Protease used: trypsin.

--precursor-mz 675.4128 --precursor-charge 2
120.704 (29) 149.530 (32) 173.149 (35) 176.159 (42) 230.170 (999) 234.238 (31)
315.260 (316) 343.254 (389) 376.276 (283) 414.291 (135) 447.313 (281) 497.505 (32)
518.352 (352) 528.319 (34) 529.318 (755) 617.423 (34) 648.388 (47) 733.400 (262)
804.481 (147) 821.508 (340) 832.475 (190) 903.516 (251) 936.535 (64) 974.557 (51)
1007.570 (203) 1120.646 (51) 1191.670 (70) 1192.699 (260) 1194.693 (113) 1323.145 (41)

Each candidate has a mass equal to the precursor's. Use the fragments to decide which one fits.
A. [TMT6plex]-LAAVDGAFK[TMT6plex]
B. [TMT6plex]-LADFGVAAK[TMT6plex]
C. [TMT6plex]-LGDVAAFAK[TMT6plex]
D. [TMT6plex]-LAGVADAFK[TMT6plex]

Candidate B. Matched b and y ions by option: 6 for A, 14 for B, 6 for C and 6 for D.

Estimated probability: 99%
Assignments: cleaved tag (230.17); a1 (315.26); b1 (343.25); y1 (376.28); b2 (414.29); y2 (447.31); y3 (518.35); b3 (529.32); y4 (617.42); b5 (733.40); y6-NH3 (804.48); y6 (821.51); b6 (832.48); b7 (903.52); y7 (936.54); b8 (974.56); y8 (1007.57)